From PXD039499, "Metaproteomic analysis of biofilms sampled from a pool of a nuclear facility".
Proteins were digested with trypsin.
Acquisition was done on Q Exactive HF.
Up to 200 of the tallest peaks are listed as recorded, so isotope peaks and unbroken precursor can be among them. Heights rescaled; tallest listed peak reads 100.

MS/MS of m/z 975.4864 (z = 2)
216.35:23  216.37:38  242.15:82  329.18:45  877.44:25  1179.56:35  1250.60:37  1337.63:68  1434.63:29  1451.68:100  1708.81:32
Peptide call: LQSAVNSATSNMTNLAEAK (90%)
Modified residues: none
Molecular formula: C79H136N24O31S
Theoretical neutral mass: 1948.9524 Da
Share of listed intensity explained: 82%
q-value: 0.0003
Measured neutral mass: 1948.958 Da
Order not fixed by the main ion series: L1-Q2, A4-V5, T9-N11, M12-K19
Ions assigned: 1451.68 [y14], 242.15 [b2], 1337.63 [y13], 329.18 [b3], 1250.60 [y12], 1179.56 [y11], 1708.81 [y17], 877.44 [y8]